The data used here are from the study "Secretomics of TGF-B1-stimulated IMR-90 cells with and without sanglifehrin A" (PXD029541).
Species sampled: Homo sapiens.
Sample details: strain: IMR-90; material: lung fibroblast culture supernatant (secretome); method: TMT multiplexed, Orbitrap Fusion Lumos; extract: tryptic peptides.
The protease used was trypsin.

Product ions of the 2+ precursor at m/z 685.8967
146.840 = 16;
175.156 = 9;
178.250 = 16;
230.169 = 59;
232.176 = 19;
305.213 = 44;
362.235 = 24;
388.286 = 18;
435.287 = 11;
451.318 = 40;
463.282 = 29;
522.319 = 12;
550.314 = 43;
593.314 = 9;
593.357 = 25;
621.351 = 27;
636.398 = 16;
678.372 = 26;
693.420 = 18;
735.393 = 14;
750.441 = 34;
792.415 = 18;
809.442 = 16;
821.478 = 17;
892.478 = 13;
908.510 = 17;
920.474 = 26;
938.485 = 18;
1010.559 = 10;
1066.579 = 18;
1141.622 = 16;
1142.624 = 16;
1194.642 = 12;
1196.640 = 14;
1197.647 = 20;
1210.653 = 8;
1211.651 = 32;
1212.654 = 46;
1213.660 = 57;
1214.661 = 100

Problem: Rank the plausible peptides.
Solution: (+304.21)-GTSAGGGQK(+304.21)
Match confidence: 99%

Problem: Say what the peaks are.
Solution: 451.32: y1 | 636.40: y3 | 693.42: y4 | 750.44: y5 | 821.48: y6 | 908.51: y7 | 362.24: b1 | 463.28: b2 | 550.31: b3 | 621.35: b4 | 678.37: b5 | 735.39: b6 | 792.42: b7 | 920.47: b8 | 435.29: a2 | 522.32: a3 | 593.36: a4 | 892.48: a8 | 305.21: whole tag

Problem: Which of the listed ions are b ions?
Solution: b1, b2, b3, b4, b5, b6, b7 and b8.

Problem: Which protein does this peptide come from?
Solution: Procollagen-lysine,2-oxoglutarate 5-dioxygenase 1 (PLOD1, Q02809), residues 69 to 77.